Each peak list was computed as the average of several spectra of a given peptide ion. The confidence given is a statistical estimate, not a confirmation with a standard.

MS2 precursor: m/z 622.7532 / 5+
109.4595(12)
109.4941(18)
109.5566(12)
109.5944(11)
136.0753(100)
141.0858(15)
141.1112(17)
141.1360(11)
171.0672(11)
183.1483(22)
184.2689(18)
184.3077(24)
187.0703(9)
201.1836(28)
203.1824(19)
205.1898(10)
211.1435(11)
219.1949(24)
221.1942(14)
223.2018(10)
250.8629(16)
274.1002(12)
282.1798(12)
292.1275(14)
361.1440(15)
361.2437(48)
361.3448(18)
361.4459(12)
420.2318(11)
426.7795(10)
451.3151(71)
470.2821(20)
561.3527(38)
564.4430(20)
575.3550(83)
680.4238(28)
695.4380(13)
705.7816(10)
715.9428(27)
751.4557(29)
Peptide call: [iTRAQ8plex]-DK[iTRAQ8plex]SPLPIAAYQVSGEYSMIK[iTRAQ8plex] (confidence 90%)
Modifications: an iTRAQ 8-plex tag on the N-terminus, an iTRAQ 8-plex tag on K2 and an iTRAQ 8-plex tag on K20; Elemental formula: C120[13C]21H229N32[15N]3O40S; Monoisotopic mass: 3108.7297 Da; Matched intensity: 52%; Protein match: Delta-aminolevulinic acid dehydratase 1, chloroplastic (HEMB1, Q9SFH9); Residues: 365-384; Taxon: Arabidopsis thaliana; Order taken from the database: P4-L5, P6-I7, Y10-S17, M18-I19
Assignments:
109.4595(12) (unknown)
109.4941(18) (unknown)
109.5566(12) (unknown)
109.5944(11) (unknown)
136.0753(100) (immonium Y)
141.0858(15) (unknown)
141.1112(17) (unknown)
141.1360(11) (unknown)
171.0672(11) (unknown)
183.1483(22) (internal PL-CO)
184.2689(18) (unknown)
184.3077(24) (unknown)
187.0703(9) (internal GE)
201.1836(28) (unknown)
203.1824(19) (unknown)
205.1898(10) (unknown)
211.1435(11) (internal PL)
219.1949(24) (unknown)
221.1942(14) (unknown)
223.2018(10) (unknown)
250.8629(16) (unknown)
274.1002(12) (internal SGE)
282.1798(12) (internal PIA)
292.1275(14) (internal YQ)
361.1440(15) (unknown)
361.2437(48) (unknown)
361.3448(18) (unknown)
361.4459(12) (unknown)
420.2318(11) (b1)
426.7795(10) (b2 2+)
451.3151(71) (y1)
470.2821(20) (b3 2+)
561.3527(38) (unknown)
564.4430(20) (unknown)
575.3550(83) (b5 2+)
680.4238(28) (b7 2+)
695.4380(13) (y3)
705.7816(10) (unknown)
715.9428(27) (b8 2+)
751.4557(29) (b9 2+)

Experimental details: Biological source: Arabidopsis thaliana. The spectra were recorded with HCD fragmentation.